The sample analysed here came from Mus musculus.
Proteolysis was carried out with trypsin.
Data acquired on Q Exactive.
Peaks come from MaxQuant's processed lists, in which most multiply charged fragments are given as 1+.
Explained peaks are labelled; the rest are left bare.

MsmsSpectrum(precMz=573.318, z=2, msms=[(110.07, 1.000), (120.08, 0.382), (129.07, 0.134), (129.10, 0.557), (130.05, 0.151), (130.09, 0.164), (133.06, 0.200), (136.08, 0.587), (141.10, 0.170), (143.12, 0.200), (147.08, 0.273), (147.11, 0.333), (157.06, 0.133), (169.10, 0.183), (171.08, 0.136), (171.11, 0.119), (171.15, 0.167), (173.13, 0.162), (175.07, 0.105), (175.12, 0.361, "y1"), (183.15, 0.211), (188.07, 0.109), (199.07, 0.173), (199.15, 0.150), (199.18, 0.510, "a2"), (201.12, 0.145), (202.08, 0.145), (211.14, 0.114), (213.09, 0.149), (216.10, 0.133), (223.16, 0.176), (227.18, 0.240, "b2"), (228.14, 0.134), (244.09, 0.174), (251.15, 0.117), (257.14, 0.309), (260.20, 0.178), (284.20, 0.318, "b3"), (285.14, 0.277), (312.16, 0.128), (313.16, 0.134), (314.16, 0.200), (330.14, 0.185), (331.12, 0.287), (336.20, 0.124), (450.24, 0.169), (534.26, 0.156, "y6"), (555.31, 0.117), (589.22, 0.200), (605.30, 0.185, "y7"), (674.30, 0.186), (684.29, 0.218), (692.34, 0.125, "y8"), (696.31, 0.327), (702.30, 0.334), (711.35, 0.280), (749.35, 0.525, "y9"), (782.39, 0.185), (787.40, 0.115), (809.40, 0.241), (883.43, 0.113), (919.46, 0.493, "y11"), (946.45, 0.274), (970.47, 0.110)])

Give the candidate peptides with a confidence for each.
LLGLGSASGSAGR (prob. 0.99)

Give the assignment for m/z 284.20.
The peak at m/z 284.20 is assigned to b3, which represents the first 3 residues (LLG), charge 1+.

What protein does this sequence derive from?
Multiple myeloma tumor-associated protein 2 homolog (Mmtag2, Q99LX5), residues 118 to 130.

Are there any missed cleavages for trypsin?
None present.